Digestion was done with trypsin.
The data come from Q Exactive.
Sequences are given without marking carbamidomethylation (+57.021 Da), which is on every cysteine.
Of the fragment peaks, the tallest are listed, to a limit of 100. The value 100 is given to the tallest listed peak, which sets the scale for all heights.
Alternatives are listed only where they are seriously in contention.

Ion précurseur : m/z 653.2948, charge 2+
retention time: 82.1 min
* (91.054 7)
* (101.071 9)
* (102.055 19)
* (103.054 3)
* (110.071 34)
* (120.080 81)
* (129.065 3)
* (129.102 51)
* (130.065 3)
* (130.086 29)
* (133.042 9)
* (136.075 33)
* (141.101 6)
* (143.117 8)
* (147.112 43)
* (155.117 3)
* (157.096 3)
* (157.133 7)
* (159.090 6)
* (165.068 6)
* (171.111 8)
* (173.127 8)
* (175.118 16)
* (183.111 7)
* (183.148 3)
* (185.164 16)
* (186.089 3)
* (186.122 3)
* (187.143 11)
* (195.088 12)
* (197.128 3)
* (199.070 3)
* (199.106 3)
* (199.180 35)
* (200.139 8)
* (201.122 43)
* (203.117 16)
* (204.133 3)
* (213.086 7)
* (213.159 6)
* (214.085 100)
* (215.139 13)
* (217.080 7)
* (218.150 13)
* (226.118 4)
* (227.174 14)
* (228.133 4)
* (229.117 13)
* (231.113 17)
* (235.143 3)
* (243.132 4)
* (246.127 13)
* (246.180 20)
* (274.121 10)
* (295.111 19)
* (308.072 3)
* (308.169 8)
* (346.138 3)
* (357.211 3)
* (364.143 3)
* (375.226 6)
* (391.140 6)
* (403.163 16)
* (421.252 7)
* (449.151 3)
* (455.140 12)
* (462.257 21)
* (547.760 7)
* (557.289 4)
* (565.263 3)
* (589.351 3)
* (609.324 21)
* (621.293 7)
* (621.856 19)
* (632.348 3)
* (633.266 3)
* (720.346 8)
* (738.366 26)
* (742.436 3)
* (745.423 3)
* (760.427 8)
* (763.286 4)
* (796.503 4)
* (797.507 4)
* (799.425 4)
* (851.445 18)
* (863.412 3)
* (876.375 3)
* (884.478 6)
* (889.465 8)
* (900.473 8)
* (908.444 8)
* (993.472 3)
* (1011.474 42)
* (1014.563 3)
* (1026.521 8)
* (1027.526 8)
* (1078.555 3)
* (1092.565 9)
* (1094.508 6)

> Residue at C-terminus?
K, lysine.

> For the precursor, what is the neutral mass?
(m/z − 1.00728) × 2 = 1304.575 Da.

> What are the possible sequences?
FM(+15.99)CLEFSEVK
Confidence: 0.99

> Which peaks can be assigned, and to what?
147.112 y1 +K; 246.180 y2 +V; 375.226 y3 +E; 462.257 y4 +S; 609.324 y5 +F; 738.366 y6 +E; 851.445 y7 +L; 1011.474 y8 +C; 295.111 b2 +FM(+15.99); 455.140 b3 +C; 129.102 y1-H2O; 130.086 y1-NH3; 357.211 y3-H2O; 720.346 y6-H2O; 993.472 y8-H2O; 1094.508 y9-CH4SO; 231.113 b2-CH4SO; 391.140 b3-CH4SO; 633.266 b5-CH4SO; 621.293 parent-CH4SO++; 403.163 internal CLE; 102.055 E immonium; 120.080 F immonium; 133.042 C(cam) immonium

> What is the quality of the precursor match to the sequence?
Calculation gives m/z 653.2963, hence an error of -2.3 ppm.